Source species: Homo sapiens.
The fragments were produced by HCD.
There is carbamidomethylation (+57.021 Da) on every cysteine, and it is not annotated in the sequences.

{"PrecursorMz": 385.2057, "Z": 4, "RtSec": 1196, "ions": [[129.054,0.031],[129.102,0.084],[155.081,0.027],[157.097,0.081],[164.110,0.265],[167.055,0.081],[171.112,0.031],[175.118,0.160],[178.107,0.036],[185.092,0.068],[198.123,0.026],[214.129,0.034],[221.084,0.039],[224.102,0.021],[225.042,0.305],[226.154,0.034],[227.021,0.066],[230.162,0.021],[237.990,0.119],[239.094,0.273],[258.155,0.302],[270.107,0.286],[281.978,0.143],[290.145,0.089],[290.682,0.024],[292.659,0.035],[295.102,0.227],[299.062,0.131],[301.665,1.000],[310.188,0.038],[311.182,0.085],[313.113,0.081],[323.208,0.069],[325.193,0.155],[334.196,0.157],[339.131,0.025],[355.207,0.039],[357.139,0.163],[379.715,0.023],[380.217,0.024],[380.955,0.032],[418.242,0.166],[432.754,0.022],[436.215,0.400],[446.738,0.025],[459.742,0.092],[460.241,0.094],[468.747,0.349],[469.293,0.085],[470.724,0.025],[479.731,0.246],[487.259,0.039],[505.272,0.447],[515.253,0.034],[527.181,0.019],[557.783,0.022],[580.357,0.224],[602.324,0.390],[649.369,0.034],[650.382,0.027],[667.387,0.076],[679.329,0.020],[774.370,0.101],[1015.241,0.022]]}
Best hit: RTPPKSPGDPSKDR [high]
Molecular formula: C64H108N22O22
Calculated monoisotopic mass: 1536.8009 Da
Bond coverage: 10 of 13
Species: Homo sapiens
Observed mass: 1536.794 Da
Order not fixed by the main ion series: R1-T2, P4-K5, G8-D9
Annotation:
  155.081 int PG
  157.097 int SP-CO
  175.118 y(1)
  178.107 b(3)++
  185.092 int SP
  226.154 int PK
  230.162 a(2)
  258.155 b(2)
  270.107 int PGD
  290.145 y(2)
  290.682 b(5)++
  292.659 y(5)-H2O++
  301.665 y(5)++
  323.208 int PPK
  325.193 b(6)-H2O++
  334.196 b(6)++
  355.207 b(3)
  357.139 int SPGD
  418.242 y(3)
  436.215 y(8)++
  459.742 b(9)-H2O++
  460.241 b(9)-H2O++ iso1
  468.747 b(9)++
  470.724 y(9)-H2O++
  479.731 y(9)++
  487.259 y(4)-H2O
  505.272 y(4)
  580.357 b(5)
  602.324 y(5)
  649.369 b(6)-H2O
  667.387 b(6)
  774.370 y(7)